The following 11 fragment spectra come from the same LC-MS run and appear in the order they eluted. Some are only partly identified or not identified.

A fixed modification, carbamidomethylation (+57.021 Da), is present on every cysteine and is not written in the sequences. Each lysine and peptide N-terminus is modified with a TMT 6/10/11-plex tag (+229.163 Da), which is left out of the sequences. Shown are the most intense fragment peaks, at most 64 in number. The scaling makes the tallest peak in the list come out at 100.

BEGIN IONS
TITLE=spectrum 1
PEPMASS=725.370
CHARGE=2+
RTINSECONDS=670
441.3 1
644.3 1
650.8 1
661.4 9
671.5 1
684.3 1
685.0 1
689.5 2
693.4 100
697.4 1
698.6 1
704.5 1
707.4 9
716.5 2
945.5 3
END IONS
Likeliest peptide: M(+15.99)QPQASATSQR (tentative)
What each peak is: 945.5: y9+

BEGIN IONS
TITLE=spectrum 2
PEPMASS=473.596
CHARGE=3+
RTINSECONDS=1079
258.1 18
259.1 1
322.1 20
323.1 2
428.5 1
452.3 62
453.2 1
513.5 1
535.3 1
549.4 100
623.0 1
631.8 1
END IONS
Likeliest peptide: RQLQVQDM(+15.99)R (good)
Calculated monoisotopic mass: 1417.7663 Da
What each peak is: 258.1: b2++; 322.1: y2+; 549.4: b7++

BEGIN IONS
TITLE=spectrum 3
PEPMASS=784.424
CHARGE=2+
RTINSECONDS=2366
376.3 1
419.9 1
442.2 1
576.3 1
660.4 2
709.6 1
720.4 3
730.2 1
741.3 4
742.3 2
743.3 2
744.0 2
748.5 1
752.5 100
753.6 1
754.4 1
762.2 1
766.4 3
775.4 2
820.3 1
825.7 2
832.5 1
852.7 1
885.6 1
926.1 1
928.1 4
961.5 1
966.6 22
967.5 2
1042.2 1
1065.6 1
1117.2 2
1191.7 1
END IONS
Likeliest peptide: M(+15.99)TEEQQSLK (good)
Calculated monoisotopic mass: 1566.8329 Da
What each peak is: no assignments

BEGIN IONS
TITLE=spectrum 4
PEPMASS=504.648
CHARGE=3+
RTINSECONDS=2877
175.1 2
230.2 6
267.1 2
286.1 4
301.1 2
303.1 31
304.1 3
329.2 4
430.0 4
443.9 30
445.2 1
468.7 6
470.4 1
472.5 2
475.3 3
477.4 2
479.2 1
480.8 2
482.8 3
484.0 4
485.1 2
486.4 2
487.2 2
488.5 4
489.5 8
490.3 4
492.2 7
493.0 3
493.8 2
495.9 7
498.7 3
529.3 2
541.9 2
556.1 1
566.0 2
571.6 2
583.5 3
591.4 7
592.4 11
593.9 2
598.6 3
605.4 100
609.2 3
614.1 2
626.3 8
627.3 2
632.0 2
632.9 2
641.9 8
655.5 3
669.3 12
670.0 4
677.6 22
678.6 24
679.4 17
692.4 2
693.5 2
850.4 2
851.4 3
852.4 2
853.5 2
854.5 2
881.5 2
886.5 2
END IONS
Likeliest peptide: VTVKPPEQR (firm)
Calculated monoisotopic mass: 1510.9237 Da
What each peak is: 175.1: y1+; 286.1: y2-NH3+; 303.1: y2+; 329.2: b1+; 443.9: b4++; 541.9: y7++; 592.4: y8++; 605.4: b7++; 626.3: y5+; 627.3: y5+ isotope; 669.3: b8++

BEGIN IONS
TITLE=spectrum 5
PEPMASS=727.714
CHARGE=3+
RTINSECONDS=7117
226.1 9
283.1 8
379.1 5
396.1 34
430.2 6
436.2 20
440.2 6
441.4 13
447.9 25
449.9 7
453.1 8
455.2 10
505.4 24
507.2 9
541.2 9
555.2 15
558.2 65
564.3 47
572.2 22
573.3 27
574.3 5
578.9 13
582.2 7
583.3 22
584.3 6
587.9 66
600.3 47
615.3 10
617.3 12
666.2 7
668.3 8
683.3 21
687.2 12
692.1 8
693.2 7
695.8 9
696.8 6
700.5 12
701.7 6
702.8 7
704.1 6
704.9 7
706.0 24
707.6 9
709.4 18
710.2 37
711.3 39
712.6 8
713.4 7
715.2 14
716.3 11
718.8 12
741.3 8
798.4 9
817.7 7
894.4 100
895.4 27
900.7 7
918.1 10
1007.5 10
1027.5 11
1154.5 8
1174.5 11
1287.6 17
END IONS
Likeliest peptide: NTQPAGTQFLPELDHQR (firm)
Calculated monoisotopic mass: 2180.1177 Da
What each peak is: 440.2: y3+; 447.9: y7++; 505.4: b8-H2O++; 555.2: y4+; 573.3: b3+; 574.3: b3+ isotope; 578.9: b9-H2O++; 587.9: b9++; 668.3: y5+; 741.3: b5+; 798.4: b6+; 894.4: y7+; 895.4: y7+ isotope; 1007.5: y8+; 1027.5: b8+; 1154.5: y9+; 1174.5: b9+; 1287.6: b10+

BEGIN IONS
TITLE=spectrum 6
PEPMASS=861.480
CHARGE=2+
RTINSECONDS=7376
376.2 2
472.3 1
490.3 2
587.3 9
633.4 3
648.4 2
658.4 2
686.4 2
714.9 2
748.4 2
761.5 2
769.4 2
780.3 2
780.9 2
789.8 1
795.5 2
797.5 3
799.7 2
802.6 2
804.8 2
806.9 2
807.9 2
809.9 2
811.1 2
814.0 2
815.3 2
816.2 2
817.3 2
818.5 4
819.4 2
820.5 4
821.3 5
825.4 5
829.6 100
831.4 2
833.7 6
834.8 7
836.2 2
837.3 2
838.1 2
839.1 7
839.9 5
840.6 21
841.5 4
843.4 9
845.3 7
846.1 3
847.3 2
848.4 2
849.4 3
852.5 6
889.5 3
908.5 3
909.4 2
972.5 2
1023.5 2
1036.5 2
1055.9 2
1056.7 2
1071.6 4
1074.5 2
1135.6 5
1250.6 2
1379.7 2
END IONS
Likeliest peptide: IEDVM(+15.99)AGLSANK (good)
Calculated monoisotopic mass: 1720.9435 Da
What each peak is: 376.2: y1+; 490.3: y2+; 587.3: b3+; 648.4: y4+; 658.4: a4+; 686.4: b4+; 761.5: y5+; 818.5: y6+; 819.4: y6+ isotope; 852.5: parent-H2O++; 889.5: y7+; 1074.5: b8+; 1135.6: y9+; 1250.6: y10+

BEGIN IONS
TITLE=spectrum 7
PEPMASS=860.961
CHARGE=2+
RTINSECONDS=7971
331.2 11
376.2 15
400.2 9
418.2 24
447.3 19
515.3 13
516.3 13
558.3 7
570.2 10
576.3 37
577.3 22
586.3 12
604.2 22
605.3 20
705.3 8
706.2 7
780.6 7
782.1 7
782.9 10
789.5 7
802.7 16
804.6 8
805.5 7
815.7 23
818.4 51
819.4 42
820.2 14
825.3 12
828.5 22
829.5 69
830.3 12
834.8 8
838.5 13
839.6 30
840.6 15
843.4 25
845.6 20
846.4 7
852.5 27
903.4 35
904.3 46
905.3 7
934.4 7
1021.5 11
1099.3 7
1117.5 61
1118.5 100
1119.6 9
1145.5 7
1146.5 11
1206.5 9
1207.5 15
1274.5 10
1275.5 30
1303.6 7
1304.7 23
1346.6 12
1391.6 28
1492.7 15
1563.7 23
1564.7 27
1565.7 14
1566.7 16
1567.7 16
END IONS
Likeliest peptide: TSWPSDLEEAK (firm)
Calculated monoisotopic mass: 1719.9085 Da
What each peak is: 331.2: b1+; 376.2: y1+; 400.2: b2-H2O+; 418.2: b2+; 447.3: y2+; 558.3: y3-H2O+; 576.3: y3+; 586.3: b3-H2O+; 604.2: b3+; 705.3: y4+; 818.4: y5+; 903.4: b6+; 1117.5: y8+; 1145.5: b8+; 1274.5: b9+; 1303.6: y9+

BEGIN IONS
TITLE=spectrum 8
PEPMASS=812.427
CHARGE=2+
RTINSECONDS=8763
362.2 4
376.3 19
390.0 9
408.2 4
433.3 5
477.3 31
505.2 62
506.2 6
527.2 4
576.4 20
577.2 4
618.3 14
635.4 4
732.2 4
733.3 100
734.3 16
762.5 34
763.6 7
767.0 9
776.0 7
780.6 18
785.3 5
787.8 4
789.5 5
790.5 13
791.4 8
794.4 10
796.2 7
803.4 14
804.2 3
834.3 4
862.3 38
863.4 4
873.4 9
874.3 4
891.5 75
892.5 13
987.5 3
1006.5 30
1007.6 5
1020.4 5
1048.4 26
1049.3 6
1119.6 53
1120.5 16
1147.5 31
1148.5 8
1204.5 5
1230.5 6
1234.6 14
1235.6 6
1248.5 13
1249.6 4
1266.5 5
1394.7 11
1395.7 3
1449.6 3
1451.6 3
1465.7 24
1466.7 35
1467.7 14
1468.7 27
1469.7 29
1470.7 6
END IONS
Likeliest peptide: CDIDEWVTK (firm)
Calculated monoisotopic mass: 1622.8380 Da
What each peak is: 362.2: a1+; 376.3: y1+; 390.0: b1+; 477.3: y2+; 505.2: b2+; 506.2: b2+ isotope; 576.4: y3+; 618.3: b3+; 733.3: b4+; 734.3: b4+ isotope; 762.5: y4+; 763.6: y4+ isotope; 803.4: parent-H2O++; 834.3: a5+; 862.3: b5+; 863.4: b5+ isotope; 873.4: y5-H2O+; 874.3: y5-H2O+ isotope; 891.5: y5+; 892.5: y5+ isotope; 1006.5: y6+; 1007.6: y6+ isotope; 1020.4: a6+; 1048.4: b6+; 1049.3: b6+ isotope; 1119.6: y7+; 1120.5: y7+ isotope; 1147.5: b7+; 1148.5: b7+ isotope; 1230.5: b8-H2O+; 1234.6: y8+; 1235.6: y8+ isotope; 1248.5: b8+; 1249.6: b8+ isotope

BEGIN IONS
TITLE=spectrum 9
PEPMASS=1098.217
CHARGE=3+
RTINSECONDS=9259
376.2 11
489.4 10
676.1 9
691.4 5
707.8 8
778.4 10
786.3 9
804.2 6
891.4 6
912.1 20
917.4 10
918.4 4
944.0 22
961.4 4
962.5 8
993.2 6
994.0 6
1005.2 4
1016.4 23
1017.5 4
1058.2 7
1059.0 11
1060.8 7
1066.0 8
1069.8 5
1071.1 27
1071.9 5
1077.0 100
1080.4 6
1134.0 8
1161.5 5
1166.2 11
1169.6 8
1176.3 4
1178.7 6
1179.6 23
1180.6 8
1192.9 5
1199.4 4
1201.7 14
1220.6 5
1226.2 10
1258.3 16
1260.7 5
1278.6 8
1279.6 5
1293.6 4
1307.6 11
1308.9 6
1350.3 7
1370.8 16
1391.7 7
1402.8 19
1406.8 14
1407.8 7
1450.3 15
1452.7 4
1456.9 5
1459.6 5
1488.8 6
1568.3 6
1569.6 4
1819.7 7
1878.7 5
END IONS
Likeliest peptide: SPQRPFPM(+15.99)IDENNDVSEEALSSDIK (firm)
Calculated monoisotopic mass: 3291.6335 Da
What each peak is: 376.2: y1+; 489.4: y2+; 691.4: y4+; 707.8: b10++; 778.4: y5+; 891.4: y6+; 944.0: b14++; 962.5: y7+; 1166.2: b18++; 1169.6: b8-NH3+; 1176.3: y19++; 1201.7: b19++; 1220.6: y9+; 1258.3: b20++; 1307.6: y10+; 1402.8: b23++; 1406.8: y11+; 1407.8: y11+ isotope; 1450.3: b24-H2O++; 1488.8: y24++; 1878.7: y15+

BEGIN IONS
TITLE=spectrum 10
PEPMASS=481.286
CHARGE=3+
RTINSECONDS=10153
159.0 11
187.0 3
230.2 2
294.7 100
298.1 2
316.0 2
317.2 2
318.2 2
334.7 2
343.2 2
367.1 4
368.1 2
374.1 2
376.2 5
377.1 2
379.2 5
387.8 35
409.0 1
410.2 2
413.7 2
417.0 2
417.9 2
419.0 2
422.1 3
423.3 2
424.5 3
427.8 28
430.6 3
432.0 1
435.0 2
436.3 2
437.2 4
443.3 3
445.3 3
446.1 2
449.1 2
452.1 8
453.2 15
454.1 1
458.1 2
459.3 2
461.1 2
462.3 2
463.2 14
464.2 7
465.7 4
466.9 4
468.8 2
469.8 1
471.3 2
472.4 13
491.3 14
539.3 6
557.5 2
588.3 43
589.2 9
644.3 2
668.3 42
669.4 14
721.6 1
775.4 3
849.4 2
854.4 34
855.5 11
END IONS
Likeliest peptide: LPVEWPDK (firm)
Calculated monoisotopic mass: 1440.8382 Da
What each peak is: 159.0: imm(W); 294.7: y3++; 376.2: y1+; 387.8: y4++; 427.8: b5++; 443.3: y5-H2O++; 452.1: y5++; 491.3: y2+; 539.3: b3+; 588.3: y3+; 589.2: y3+ isotope; 668.3: b4+; 669.4: b4+ isotope; 854.4: b5+; 855.5: b5+ isotope

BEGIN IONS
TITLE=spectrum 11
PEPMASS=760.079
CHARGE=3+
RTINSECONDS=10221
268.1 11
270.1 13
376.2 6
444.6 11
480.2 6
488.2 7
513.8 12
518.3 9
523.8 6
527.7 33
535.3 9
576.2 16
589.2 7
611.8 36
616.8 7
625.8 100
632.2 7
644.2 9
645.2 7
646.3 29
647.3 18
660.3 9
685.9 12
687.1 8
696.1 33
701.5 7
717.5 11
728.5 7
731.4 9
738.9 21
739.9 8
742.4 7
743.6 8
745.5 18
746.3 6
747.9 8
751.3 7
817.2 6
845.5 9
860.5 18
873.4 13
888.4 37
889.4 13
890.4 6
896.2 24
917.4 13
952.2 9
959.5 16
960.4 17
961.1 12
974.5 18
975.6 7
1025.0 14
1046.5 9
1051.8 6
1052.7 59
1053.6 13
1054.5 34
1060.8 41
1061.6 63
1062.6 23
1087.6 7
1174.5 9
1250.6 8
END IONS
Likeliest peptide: EETGIEASQLTIIEGFRR (firm)
Calculated monoisotopic mass: 2277.2168 Da
What each peak is: 268.1: y4++; 488.2: b2+; 518.3: y4-NH3+; 535.3: y4+; 589.2: b3+; 616.8: y10++; 644.2: b10++; 646.3: b4+; 660.3: y11++; 685.9: b11-H2O++; 696.1: y12++; 731.4: a5+; 817.2: y14++; 845.5: y15++; 860.5: a6+; 873.4: y7-NH3+; 888.4: b6+; 889.4: b6+ isotope; 896.2: y16++; 959.5: b7+; 960.4: y17++; 974.5: b16++ or y8-NH3+; 1046.5: b8+; 1052.7: b17++; 1087.6: y9-NH3+; 1174.5: b9+

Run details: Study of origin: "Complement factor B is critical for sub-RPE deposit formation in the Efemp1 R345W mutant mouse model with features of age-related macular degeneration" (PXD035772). The sample material stems from Mus musculus. For digestion, trypsin was used. The fragmentation method was CID, and the measurements were made on Orbitrap Fusion Lumos. Fragment masses are of low resolution, good to about 0.5 m/z.